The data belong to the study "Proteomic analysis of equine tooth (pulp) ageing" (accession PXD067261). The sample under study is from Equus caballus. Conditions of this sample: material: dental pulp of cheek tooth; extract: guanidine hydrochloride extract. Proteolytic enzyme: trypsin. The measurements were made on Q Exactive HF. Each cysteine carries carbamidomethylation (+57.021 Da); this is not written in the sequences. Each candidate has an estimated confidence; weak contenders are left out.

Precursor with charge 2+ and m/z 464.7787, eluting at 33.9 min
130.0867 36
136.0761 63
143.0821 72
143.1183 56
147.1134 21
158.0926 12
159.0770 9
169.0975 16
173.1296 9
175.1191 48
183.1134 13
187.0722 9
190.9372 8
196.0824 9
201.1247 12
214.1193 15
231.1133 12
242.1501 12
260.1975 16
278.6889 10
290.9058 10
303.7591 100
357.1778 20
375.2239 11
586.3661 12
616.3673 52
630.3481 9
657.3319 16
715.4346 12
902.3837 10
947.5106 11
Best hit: AAAVIQDLK
Match probability: 99%
PTMs: none
Chemical formula: C41H73N11O13
Monoisotopic mass: 927.5389 Da
Intensity explained: 37%
Bonds covered: 6 of 8
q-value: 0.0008
From protein: Early endosome antigen 1 (EEA1, A0A3Q2IC79)
Residues: 244-252
Taxon: Equus caballus
Measured neutral mass: 927.543 Da
Labelled peaks: 130.0867 (y(1)-NH3), 143.0821 (b(2)), 147.1134 (y(1)), 214.1193 (b(3)), 242.1501 (AAV internal), 260.1975 (y(2)), 357.1778 (IQD internal), 375.2239 (y(3)), 616.3673 (y(5)), 715.4346 (y(6))